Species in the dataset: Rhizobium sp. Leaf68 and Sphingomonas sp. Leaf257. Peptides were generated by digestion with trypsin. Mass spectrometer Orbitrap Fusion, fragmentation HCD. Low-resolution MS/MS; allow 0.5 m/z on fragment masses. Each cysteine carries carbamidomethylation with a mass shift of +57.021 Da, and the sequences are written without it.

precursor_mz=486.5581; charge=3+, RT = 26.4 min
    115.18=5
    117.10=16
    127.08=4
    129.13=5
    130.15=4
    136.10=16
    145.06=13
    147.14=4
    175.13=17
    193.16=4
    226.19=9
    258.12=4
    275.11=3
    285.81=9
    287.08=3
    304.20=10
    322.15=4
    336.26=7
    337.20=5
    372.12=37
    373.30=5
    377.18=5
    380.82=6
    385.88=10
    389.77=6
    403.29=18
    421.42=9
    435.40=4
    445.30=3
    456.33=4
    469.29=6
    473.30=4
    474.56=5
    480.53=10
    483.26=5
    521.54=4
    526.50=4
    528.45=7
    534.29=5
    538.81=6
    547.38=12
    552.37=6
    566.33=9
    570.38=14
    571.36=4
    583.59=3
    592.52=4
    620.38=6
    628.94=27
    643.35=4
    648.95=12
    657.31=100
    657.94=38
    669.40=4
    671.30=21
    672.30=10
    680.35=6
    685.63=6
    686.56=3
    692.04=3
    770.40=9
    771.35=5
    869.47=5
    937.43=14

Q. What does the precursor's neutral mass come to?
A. 1456.652 Da [(m/z − 1.00728) × 3].

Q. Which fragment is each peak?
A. {"175.13": "y1", "304.20": "y2", "403.29": "y3", "566.33": "y4", "680.35": "y5", "937.43": "y7", "469.29": "y7(2+)", "547.38": "y8(2+)", "628.94": "y9(2+)", "657.31": "y10(2+)", "145.06": "b2", "389.77": "b7(2+)", "127.08": "b2-H2O", "117.10": "a2", "480.53": "prec-H2O(3+)", "136.10": "immonium Y"}

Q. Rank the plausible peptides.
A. GSGYRPCNYVER, probability 99%

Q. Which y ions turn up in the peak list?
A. y1, y2, y3, y4, y5, y7, y8, y9 and y10.

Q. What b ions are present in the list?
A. b2 and b7.

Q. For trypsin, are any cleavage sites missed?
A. The peptide contains none.

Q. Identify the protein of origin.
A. Uncharacterized protein (N4G62_06325, A0ABU5LNY7, Sphingomonas sanguinis), residues 114 to 125.